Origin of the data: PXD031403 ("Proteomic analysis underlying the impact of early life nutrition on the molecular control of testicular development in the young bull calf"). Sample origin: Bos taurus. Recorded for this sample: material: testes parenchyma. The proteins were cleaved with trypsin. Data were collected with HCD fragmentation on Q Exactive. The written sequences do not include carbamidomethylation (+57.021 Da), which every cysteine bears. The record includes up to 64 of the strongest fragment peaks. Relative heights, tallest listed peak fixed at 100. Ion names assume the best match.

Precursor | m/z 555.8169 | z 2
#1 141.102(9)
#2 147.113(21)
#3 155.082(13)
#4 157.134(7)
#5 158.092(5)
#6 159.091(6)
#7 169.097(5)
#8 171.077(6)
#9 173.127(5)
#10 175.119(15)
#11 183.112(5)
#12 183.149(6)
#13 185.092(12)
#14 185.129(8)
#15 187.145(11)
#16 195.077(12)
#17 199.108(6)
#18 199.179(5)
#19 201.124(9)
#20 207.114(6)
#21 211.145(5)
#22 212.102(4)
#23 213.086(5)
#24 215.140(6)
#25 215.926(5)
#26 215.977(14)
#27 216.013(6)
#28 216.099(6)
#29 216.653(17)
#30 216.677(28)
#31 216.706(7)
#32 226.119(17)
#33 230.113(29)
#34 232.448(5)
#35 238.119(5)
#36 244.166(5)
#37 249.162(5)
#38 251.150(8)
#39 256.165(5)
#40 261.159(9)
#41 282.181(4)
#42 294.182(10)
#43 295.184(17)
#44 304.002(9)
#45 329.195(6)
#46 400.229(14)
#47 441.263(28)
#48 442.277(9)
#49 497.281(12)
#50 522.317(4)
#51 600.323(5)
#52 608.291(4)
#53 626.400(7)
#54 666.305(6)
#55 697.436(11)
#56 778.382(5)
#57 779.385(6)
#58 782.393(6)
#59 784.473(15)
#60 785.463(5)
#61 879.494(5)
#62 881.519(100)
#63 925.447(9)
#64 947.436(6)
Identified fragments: 175.119 -> y1 +R | 442.277 -> y4 +PGL | 626.400 -> y6 +AL | 697.436 -> y7 +A | 784.473 -> y8 +S | 881.519 -> y9 +P | 441.263 -> y9++ | 230.113 -> b2 +TQ | 158.092 -> y1-NH3 | 212.102 -> b2-H2O | 213.086 -> b2-NH3 | 256.165 -> AAL internal | 282.181 -> ALP internal
Likeliest peptide: TQPSAALPGLR
Conf.: 99%
Modified residues: none
Molecular formula: C48H83N15O15
Calculated mass: 1109.6193 Da
Error: -0.1 ppm
Intensity explained: 36%
Backbone bonds with an ion: 6 of 10
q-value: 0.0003
Organism: Bos taurus
Observed mass: 1109.619 Da
Residues whose order the peaks leave open: T1-Q2, A6-L7, P8-L10